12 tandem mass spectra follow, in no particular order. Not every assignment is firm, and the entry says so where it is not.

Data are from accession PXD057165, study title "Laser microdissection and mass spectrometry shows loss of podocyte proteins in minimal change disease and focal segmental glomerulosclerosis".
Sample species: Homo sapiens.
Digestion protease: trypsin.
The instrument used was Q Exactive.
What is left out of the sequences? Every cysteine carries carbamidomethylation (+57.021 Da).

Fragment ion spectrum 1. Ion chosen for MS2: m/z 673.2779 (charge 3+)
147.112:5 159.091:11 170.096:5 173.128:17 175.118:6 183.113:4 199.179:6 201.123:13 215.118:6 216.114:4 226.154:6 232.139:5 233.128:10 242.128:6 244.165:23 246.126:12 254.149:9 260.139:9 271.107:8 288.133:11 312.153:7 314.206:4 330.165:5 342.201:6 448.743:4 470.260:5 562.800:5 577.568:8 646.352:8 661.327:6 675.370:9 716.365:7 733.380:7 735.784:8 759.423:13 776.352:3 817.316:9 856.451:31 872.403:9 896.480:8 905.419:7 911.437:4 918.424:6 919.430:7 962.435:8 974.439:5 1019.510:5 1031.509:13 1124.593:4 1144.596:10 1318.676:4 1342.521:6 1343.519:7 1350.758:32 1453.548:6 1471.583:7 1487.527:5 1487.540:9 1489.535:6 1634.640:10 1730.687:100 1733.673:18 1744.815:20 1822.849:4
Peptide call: WTPYQGCEALCCPEPK and a sodium ion in place of a proton (+21.982 Da), position not fixed by the fragments
Estimated probability: 90%
Peak labels:
147.112  y1
159.091  imm W
226.154  y2-18
244.165  y2
260.139  a2
288.133  b2
470.260  y4
577.568  y14^3
735.784  y12^2
817.316  y13^2
974.439  y8
1342.521  y11
1343.519  y11 isotope
1453.548  y12-17
1730.687  y14

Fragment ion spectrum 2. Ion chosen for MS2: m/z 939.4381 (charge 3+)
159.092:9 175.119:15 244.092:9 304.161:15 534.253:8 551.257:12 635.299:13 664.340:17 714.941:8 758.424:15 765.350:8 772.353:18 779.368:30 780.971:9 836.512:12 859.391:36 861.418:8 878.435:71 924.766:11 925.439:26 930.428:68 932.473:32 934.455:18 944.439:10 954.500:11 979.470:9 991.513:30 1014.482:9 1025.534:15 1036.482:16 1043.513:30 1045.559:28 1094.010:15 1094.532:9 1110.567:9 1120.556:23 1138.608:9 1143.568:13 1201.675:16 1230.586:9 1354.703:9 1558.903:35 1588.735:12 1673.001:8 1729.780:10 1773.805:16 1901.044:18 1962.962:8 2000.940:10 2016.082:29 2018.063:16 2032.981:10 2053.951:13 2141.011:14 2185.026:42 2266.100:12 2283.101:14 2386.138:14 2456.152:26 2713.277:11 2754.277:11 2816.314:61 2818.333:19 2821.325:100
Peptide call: unassigned

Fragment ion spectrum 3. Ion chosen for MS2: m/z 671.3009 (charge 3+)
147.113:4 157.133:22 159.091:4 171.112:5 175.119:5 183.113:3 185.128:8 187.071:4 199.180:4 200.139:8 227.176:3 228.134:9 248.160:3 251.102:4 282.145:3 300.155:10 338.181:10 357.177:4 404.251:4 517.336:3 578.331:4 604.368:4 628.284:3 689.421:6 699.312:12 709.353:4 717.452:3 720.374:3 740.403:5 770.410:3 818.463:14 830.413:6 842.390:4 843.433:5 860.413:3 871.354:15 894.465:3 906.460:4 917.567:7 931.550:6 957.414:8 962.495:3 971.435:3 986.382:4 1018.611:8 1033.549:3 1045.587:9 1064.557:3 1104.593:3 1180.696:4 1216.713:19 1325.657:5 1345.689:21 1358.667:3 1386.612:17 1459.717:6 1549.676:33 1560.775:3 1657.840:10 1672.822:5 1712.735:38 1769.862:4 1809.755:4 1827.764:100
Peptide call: ALDYYMLRN(deam)GDTMEYR
Estimated probability: 99%
Share of listed intensity explained: 52%
Peak labels:
157.133  a2
175.119  y1
185.128  b2
282.145  b3-18
300.155  b3
338.181  y2
628.284  y10^2
699.312  y5
871.354  y7
986.382  y8
1386.612  y11
1549.676  y12
1712.735  y13
1809.755  y14-18
1827.764  y14

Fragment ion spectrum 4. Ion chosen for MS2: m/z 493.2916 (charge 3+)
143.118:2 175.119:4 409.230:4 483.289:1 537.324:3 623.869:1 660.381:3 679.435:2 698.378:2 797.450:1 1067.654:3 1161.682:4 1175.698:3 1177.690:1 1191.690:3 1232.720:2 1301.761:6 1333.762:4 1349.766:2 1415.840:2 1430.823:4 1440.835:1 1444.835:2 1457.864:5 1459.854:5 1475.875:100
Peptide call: K(me)SAPSTGGVK(me)KPHR
Estimated probability: 35%
Peak labels:
175.119  y1
409.230  y3
537.324  y4
679.435  y5

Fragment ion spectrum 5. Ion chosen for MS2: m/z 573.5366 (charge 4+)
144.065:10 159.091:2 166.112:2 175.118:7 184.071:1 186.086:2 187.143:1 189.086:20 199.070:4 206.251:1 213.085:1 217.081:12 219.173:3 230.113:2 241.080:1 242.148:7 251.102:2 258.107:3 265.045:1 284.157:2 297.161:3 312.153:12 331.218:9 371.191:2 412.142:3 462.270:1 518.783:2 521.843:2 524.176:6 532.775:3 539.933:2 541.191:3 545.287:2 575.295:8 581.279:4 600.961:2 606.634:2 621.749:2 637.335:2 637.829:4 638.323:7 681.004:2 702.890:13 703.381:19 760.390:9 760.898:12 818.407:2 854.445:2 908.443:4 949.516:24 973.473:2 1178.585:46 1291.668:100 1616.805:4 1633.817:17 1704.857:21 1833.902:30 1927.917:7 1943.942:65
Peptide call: DTLQEANDILNN(deam)LKDFDRR
Estimated probability: 95%
Share of listed intensity explained: 80%
Peak labels:
166.112  y2^2
175.118  y1
186.086  int(AN)
189.086  a2
199.070  b2-18
217.081  b2
230.113  int(QE-28)
242.148  int(LQ)
258.107  int(QE)
297.161  y4^2
312.153  b3-18
331.218  y2
371.191  int(LQE)
532.775  y8^2
575.295  y4-18
581.279  y9-17^2
637.335  y10-18^2
637.829  y10-17^2
760.390  y12^2
760.898  y12^2 isotope
908.443  y15-18^2
949.516  y7
1178.585  y9
1291.668  y10
1616.805  y13-17
1633.817  y13
1704.857  y14
1833.902  y15
1943.942  y16-18

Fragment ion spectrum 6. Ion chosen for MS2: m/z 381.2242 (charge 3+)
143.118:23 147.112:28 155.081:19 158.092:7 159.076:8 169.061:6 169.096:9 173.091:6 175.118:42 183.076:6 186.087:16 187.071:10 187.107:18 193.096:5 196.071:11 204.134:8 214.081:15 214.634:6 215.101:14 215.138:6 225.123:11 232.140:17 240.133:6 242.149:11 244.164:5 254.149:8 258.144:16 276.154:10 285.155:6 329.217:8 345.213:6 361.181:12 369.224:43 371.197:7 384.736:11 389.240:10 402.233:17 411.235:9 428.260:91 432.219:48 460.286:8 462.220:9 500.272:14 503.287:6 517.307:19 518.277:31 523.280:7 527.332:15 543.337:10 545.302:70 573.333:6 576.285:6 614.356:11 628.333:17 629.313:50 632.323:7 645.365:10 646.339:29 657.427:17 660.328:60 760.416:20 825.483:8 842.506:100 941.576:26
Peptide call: EAVGQLK(me)PTGK
Estimated probability: 85%
Share of listed intensity explained: 22%
Peak labels:
147.112  y1
173.091  a2
183.076  b2-18
187.107  y2-17
204.134  y2
285.155  int(VGQ)
329.217  y6^2
384.736  y7-17^2
402.233  y4
657.427  y6
825.483  y8-17
842.506  y8
941.576  y9

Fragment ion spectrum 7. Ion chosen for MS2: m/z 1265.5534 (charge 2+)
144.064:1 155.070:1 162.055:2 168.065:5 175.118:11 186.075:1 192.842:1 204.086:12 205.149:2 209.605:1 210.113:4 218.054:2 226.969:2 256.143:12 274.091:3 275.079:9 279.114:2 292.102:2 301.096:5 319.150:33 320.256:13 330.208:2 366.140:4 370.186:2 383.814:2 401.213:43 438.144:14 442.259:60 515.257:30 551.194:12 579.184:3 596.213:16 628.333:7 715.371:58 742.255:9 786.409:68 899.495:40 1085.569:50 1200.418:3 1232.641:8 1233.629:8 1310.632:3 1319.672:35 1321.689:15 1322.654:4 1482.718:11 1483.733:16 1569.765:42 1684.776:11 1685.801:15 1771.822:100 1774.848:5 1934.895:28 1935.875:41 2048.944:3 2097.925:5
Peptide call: GTCNYYSN(deam)SYSFWLASLNPER
Estimated probability: 99%
Share of listed intensity explained: 69%
Peak labels:
175.118  y1
275.079  int(CN)
301.096  b3-18
401.213  y3
438.144  int(CNY)
515.257  y4
579.184  b5-17
596.213  b5
628.333  y5
715.371  y6
742.255  b6-17
786.409  y7
899.495  y8
1085.569  y9
1232.641  y10
1319.672  y11
1482.718  y12
1483.733  y12 isotope
1569.765  y13
1684.776  y14
1771.822  y15
1934.895  y16
2097.925  y17

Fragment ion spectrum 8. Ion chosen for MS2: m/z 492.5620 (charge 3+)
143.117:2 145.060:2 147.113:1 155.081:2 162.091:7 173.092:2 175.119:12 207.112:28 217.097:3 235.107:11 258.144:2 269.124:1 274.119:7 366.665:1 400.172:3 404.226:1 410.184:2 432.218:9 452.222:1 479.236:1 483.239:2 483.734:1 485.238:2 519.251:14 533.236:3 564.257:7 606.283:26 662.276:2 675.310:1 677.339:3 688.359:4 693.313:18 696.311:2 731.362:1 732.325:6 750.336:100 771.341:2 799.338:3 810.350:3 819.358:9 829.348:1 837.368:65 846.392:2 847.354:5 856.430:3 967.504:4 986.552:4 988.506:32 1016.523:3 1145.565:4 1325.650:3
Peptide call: CTK(me)EEHLCTQR
Estimated probability: 30%
Next best: CTKE(me)EHLCTQR - 5%
Too few site-determining ions to place the modification firmly.
Peak labels under the best match:
175.119  y1
274.119  y4-17^2
400.172  b6^2
404.226  y3
533.236  b4
564.257  y4
662.276  b5
677.339  y5
771.341  a6
799.338  b6

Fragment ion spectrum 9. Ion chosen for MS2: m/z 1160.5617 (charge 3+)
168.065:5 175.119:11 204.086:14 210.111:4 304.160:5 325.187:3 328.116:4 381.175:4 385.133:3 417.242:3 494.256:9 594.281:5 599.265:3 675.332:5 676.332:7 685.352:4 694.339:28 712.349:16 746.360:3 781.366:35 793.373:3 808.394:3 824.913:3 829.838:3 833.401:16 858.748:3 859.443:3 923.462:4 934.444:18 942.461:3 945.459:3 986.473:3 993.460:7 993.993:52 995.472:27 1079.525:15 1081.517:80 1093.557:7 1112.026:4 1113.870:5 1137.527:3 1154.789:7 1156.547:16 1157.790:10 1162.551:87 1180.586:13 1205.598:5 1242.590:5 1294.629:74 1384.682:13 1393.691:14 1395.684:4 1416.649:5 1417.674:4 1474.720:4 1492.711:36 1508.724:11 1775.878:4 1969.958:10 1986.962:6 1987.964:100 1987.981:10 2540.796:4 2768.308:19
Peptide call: LGPDDTLPGPELSAEPDGPLN(deam)VNVFTSAEELER
Estimated probability: 98%
Share of listed intensity explained: 67%
Peak labels:
175.119  y1
304.160  y2
381.175  int(PGPE)
385.133  int(GPDD)
417.242  y3
494.256  int(PGPEL)
599.265  b6
675.332  y5
694.339  b7-18
712.349  b7
746.360  y6
833.401  y7
934.444  y8
945.459  b10-18
1081.517  y9
1162.551  y10-18
1180.586  y10
1205.598  b12
1294.629  y11
1384.682  y26^2
1393.691  y12
1474.720  b15-18
1492.711  b15
1508.724  y13
1775.878  y16
1969.958  y18-18
1987.964  y18
2768.308  y26

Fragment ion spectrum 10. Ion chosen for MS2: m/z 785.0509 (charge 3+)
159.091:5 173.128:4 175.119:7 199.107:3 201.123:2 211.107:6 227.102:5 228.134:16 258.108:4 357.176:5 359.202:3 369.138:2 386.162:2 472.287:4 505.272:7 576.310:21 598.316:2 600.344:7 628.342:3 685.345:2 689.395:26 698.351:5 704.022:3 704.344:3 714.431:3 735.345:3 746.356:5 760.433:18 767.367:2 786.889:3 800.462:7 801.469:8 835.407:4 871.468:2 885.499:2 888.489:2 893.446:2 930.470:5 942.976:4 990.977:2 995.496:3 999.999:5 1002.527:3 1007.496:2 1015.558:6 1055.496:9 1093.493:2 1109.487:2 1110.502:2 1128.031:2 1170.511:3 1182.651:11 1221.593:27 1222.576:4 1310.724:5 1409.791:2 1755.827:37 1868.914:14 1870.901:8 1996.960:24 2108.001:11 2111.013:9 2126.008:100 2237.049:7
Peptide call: VQEQLSSLWEENQALATQTR + a sodium ion in place of a proton (+21.982 Da) (site open)
Estimated probability: 90%
Peak labels:
159.091  imm W
173.128  int(LS-28)
175.119  y1
201.123  int(LS)
211.107  b2-17
228.134  b2
258.108  int(QE)
357.176  b3
505.272  y4
576.310  y5
598.316  b5
685.345  b6
689.395  y6
760.433  y7
871.468  y8-17
888.489  y8
1002.527  y9
1222.576  b10
1755.827  y15
1868.914  y16
1996.960  y17
2108.001  y18-18
2126.008  y18
2237.049  y19-17

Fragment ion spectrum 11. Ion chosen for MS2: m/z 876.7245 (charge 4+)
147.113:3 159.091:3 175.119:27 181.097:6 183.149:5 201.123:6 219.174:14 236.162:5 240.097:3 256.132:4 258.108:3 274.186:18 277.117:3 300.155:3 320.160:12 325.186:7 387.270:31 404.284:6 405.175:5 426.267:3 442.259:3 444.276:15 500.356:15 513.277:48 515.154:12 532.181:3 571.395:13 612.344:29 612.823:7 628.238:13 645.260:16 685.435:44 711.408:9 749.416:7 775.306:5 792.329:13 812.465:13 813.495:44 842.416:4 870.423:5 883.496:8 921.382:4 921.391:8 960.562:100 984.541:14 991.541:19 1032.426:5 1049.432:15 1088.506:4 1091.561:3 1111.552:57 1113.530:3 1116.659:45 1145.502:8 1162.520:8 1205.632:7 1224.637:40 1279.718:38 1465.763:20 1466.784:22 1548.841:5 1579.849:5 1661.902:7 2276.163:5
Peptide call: MSHLK(me)VGSAADIPINISETDLSLLTATVVPPSGR
Estimated probability: 30%
Peak labels:
175.119  y1
258.108  int(AAD)
300.155  int(ADI)
325.186  int(PIN)
442.259  y9^2
513.277  y5
612.344  y6
612.823  b12^2
711.408  y7
749.416  b7-18
812.465  y8
883.496  y9
984.541  y10
1111.552  b11
1224.637  b12
1279.718  y13-18
1661.902  b16
2276.163  b22-18

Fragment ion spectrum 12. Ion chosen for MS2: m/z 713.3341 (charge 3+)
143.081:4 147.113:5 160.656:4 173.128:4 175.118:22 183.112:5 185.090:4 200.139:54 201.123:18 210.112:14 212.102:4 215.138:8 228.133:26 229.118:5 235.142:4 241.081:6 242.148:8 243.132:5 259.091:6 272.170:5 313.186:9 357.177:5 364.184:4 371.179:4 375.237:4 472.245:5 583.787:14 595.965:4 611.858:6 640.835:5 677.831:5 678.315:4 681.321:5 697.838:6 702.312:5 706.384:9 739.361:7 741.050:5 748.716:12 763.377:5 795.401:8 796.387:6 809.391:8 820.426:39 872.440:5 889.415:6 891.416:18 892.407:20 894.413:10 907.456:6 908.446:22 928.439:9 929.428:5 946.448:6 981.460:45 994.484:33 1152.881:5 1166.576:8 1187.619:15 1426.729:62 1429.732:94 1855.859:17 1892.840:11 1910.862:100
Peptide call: NLEEEEN(deam)LGKGEYQESLR
Estimated probability: 80%
Peak labels:
175.118  y1
200.139  a2
228.133  b2
357.177  b3
375.237  y3
583.787  y10^2
697.838  y12^2
795.401  y6
891.416  y15^2
981.460  y8
1166.576  y10
1892.840  y16-18
1910.862  y16